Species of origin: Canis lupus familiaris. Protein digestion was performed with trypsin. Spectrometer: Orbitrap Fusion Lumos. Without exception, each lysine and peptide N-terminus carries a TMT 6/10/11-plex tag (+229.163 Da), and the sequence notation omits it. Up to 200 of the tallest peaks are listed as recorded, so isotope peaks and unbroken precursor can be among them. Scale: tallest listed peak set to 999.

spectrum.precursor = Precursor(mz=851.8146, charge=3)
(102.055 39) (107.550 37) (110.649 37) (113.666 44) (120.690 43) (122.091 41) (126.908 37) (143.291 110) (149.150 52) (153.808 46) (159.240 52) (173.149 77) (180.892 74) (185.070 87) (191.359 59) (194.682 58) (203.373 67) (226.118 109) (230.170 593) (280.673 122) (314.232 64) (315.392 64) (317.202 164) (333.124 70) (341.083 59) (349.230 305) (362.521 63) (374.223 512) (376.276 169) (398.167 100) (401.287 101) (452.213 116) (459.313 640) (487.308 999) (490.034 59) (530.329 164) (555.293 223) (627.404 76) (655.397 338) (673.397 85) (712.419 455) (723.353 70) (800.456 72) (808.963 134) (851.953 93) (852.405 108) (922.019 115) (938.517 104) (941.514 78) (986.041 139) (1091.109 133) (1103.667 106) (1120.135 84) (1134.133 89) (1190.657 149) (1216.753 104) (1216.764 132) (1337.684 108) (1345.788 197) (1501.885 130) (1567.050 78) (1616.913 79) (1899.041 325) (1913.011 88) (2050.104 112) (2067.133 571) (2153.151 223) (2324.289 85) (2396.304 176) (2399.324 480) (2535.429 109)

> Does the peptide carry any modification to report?
No, nothing to report.

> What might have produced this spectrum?
SGLPAGPENGVELSKEELIR, 0.99

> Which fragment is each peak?
y3	401.287
y4	530.329
y7	1103.667
y8	1216.753
y9	1345.788
y9(2+)	673.397
y11	1501.885
y15	1899.041
y17	2067.133
b1	317.202
b2	374.223
b3	487.308
b5	655.397
b6	712.419
b8	938.517
b12	1337.684
b17	2153.151
y15-17(2+)	941.514
y17-17	2050.104
a3	459.313
a5	627.404
internal PAG	226.118
internal GPEN	398.167
internal PAGPE	452.213
immonium E	102.055
tag ion	230.170

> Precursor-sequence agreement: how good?
The deviation from the calculated m/z of 851.8145 is +0.2 ppm.

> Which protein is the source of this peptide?
Signal recognition particle receptor subunit alpha (SRPRA, P06625), residues 192 to 211.

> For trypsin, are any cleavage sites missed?
Yes, 1; the enzyme did not cut after K15.

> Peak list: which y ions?
y3, y4, y7, y8, y9, y11, y15 and y17.